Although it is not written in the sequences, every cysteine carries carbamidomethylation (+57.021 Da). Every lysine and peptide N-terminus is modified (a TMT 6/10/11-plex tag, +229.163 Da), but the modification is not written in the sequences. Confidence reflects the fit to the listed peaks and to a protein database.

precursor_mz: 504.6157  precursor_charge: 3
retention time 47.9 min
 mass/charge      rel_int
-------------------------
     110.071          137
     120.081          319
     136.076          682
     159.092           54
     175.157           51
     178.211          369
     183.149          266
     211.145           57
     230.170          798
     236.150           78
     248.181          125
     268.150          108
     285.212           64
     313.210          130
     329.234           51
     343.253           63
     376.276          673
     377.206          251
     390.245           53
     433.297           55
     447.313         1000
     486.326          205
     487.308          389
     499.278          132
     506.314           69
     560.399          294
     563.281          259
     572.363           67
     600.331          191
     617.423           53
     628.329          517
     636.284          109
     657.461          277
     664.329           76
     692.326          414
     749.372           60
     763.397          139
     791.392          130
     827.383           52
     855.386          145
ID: M(ox)WEYPIAK, probability 99%
Elemental formula: C66[13C]8H112N12[15N]2O17S; Backbone bonds with an ion: 7 of 7; Source protein: Long-chain specific acyl-CoA dehydrogenase, mitochondrial (Acadl, P51174); Residues: 393-400; Taxon: Mus musculus; Cleavage: one end was not made by the enzyme; Residues whose order the peaks leave open: none
Fragment annotation: 136.076 = immonium Y | 159.092 = immonium W | 183.149 = int PI-CO | 211.145 = int PI | 230.170 = whole tag | 329.234 = y4²⁺ | 376.276 = y1 | 377.206 = b1 | 447.313 = y2 | 560.399 = y3 | 563.281 = b2 | 628.329 = b3-CH4SO | 657.461 = y4 | 664.329 = a3 | 692.326 = b3 | 791.392 = b4-CH4SO | 855.386 = b4

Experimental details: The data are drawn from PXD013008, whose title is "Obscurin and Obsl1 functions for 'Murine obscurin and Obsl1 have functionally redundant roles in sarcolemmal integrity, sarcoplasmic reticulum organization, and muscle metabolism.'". Species sampled: Mus musculus. The study asks what unique and redundant roles obscurin and its homolog Obsl1 play in skeletal muscle, using obscurin knockout, muscle-specific Obsl1 knockout and double knockout mice. Tibialis anterior and soleus muscle proteomes were compared between control and knockout genotypes using isobaric labelling with all genotypes multiplexed in one set per muscle. Sample details: run type: fraction series; material: soleus muscle. The protease used was trypsin. Spectra were recorded on LTQ Orbitrap Elite using HCD fragmentation.